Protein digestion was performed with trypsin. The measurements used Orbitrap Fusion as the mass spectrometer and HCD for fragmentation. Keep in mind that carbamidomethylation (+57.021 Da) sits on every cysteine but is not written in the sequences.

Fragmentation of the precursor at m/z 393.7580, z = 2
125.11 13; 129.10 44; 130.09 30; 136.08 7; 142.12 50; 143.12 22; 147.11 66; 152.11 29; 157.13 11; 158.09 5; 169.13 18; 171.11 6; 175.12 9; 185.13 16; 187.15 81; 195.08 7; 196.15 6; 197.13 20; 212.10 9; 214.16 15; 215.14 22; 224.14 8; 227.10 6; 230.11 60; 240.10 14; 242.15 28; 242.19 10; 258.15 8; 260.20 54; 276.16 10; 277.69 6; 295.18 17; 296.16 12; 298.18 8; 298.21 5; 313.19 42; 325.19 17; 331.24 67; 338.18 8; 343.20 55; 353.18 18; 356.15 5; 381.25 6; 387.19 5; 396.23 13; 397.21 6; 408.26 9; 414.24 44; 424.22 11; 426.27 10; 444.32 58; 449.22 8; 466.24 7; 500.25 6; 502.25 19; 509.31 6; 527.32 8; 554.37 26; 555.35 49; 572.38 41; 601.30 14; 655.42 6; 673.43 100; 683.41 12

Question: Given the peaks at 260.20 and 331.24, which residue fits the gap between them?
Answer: Measured gap 71.04 versus residue mass 71.04: a match to alanine (A).

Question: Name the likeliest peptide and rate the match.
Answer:
1) LTQLALK - firm, 99%

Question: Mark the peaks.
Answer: 129.10 = y1-H2O, 130.09 = y1-NH3, 147.11 = y1, 157.13 = int(LA-CO), 185.13 = int(LA), 187.15 = a2, 197.13 = b2-H2O, 212.10 = int(TQ-H2O), 214.16 = int(QL-CO), 215.14 = b2, 230.11 = int(TQ), 242.15 = int(QL), 242.19 = y2-H2O, 260.20 = y2, 298.21 = int(LAL), 313.19 = int(QLA), 325.19 = b3-H2O, 331.24 = y3, 343.20 = b3, 414.24 = int(TQLA), 426.27 = int(QLAL), 444.32 = y4, 509.31 = b5-H2O, 527.32 = b5, 555.35 = y5-NH3, 572.38 = y5, 655.42 = y6-H2O, 673.43 = y6

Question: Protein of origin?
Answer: Formylmethanofuran dehydrogenase subunit E domain-containing protein (kustc1129, Q1PXB3, Kuenenia stuttgartiensis), residues 67 to 73 (not unique: other genes encoding it, 1).